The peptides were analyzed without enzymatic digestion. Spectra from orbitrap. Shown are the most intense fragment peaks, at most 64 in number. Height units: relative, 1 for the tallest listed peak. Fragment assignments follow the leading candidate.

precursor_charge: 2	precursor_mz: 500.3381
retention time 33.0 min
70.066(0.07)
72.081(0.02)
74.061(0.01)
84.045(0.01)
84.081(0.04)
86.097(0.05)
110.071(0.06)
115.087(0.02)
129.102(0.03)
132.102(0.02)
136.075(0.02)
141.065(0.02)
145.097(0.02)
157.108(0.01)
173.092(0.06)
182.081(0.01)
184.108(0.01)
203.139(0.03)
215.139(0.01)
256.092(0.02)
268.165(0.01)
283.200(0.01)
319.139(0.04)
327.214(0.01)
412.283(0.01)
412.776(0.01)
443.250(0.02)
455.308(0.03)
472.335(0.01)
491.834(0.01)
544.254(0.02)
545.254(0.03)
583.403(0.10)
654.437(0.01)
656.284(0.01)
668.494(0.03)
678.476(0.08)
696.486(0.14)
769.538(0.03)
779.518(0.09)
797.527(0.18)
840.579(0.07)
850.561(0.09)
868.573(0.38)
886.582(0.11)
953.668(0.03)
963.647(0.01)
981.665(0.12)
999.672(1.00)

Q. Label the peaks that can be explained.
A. 132.102 y1+ +L | 203.139 y2+ +A | 327.214 b3+ +RVA | 455.308 b4+ +K | 583.403 b5+ +K | 696.486 b6+ +L | 797.527 b7+ +T | 868.573 b8+ +A | 283.200 b5-H2O++ | 678.476 b6-H2O+ | 779.518 b7-H2O+ | 850.561 b8-H2O+ | 668.494 a6+ | 769.538 a7+ | 840.579 a8+ | 999.672 precursor+ | 72.081 immonium V | 74.061 immonium T | 84.081 immonium K-NH3 | 86.097 immonium L/I

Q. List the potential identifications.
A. RVAKKLTAL
P(correct): 99%

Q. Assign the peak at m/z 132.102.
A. The peak at m/z 132.102 comes from y1+, that is, the last residue (L), charge 1+.

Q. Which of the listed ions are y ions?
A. y1 and y2.